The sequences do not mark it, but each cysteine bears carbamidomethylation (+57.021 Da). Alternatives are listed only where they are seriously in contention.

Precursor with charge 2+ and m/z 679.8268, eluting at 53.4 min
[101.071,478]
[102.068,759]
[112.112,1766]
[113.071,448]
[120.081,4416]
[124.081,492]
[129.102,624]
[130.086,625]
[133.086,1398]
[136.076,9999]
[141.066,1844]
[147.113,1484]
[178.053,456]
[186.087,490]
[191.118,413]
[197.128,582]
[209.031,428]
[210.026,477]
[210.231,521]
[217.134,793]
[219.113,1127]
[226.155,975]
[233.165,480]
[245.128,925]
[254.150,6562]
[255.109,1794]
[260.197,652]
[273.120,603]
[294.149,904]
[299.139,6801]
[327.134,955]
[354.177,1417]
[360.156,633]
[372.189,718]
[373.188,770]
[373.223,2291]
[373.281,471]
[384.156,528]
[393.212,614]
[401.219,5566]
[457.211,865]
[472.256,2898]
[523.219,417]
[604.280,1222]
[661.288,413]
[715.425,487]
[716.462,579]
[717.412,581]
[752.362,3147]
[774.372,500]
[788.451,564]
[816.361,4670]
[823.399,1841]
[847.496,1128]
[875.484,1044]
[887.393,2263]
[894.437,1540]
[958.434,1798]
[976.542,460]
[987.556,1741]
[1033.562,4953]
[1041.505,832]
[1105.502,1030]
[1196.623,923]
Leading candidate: [Delta:H(2)C(2)]-GGLFAAPDFYM[Oxidation]K
Match confidence: highly likely
Mods: an acetaldehyde adduct on the N-terminus and oxidation on M11; Mass error: +1.0 ppm; Share of listed intensity explained: 62%; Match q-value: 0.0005; Taxon: Synechocystis sp.; Precursor neutral mass: 1357.639 Da
Fragment assignments:
m/z 113.071: a2
m/z 120.081: F immonium
m/z 129.102: y1-H2O
m/z 130.086: y1-NH3
m/z 136.076: Y immonium
m/z 141.066: b2
m/z 147.113: y1
m/z 191.118: internal FA-CO
m/z 219.113: internal FA
m/z 226.155: a3
m/z 254.150: b3
m/z 294.149: y2
m/z 360.156: internal PDF
m/z 373.223: a4
m/z 393.212: y3-CH4SO
m/z 401.219: b4
m/z 457.211: y3
m/z 472.256: b5
m/z 523.219: internal PDFY
m/z 604.280: y4
m/z 752.362: y6-CH4SO
m/z 816.361: y6
m/z 823.399: y7-CH4SO
m/z 887.393: y7
m/z 894.437: y8-CH4SO
m/z 958.434: y8
m/z 1041.505: y9-CH4SO
m/z 1105.502: y9

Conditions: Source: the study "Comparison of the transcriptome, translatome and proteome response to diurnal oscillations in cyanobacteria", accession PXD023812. This one is from Synechocystis sp. PCC 6803 substr. GT-I. Recorded for this sample: strain: PCC 6803 substrain GT-I; material: cells; medium: BG-11; setting: turbidostat photobioreactor, artificial day-night light regime, 7% CO2. The digesting enzyme was trypsin. Fragment spectra were generated by HCD and measured on Q Exactive HF.